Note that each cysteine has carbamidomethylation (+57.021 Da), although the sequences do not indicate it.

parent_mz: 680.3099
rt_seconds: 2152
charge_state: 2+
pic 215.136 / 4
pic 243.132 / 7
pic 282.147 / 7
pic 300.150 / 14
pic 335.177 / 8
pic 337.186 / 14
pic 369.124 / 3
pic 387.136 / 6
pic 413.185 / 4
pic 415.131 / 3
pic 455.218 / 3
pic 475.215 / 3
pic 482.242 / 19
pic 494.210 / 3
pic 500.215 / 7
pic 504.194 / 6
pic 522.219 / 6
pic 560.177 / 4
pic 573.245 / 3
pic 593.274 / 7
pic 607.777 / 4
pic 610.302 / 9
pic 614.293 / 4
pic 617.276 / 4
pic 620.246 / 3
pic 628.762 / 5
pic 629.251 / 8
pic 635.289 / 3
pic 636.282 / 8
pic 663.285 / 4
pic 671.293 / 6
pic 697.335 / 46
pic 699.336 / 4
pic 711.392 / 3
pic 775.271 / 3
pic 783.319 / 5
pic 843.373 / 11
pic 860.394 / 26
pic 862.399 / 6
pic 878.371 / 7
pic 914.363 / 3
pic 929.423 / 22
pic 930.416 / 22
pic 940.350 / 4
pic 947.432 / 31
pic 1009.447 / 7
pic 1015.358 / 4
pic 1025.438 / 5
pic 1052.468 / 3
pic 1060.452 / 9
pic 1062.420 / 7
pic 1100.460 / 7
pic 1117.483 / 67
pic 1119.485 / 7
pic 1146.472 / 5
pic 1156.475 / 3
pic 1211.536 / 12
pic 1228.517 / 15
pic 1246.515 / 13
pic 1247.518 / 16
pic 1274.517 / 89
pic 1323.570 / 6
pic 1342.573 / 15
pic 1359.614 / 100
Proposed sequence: LEGMS(-18.01)YSQFMGK, likely
Annotation:
| m/z | ion |
|---|---|
| 215.136 | a2 |
| 243.132 | b2 |
| 282.147 | b3-H2O |
| 300.150 | b3 |
| 335.177 | y3 |
| 413.185 | b4-H2O |
| 482.242 | y4 |
| 500.215 | b5 |
| 522.219 | y9-NH3 2+ |
| 593.274 | y5-NH3 |
| 610.302 | y5 |
| 635.289 | a6 |
| 663.285 | b6 |
| 671.293 | parent-H2O 2+ |
| 697.335 | y6 |
| 843.373 | y7-NH3 |
| 860.394 | y7 |
| 878.371 | b8 |
| 929.423 | y8 |
| 1025.438 | b9 |
| 1060.452 | y9 |
| 1100.460 | y10-NH3 |
| 1117.483 | y10 |
| 1156.475 | b10 |
| 1228.517 | y11-H2O |
| 1246.515 | y11 |
| 1247.518 | y11 13C |

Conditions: The origin of the sample is Flavobacterium johnsoniae. Membranes pelleted by ultracentrifugation, inner membrane solubilized with N-lauroylsarcosine; FASP trypsin digestion; nanoElute2 60 min gradient, C18 25 cm column; timsTOF Pro PASEF; PEAKS label-free quantification. Cleaved with trypsin. For these measurements the instrument was timsTOF Pro.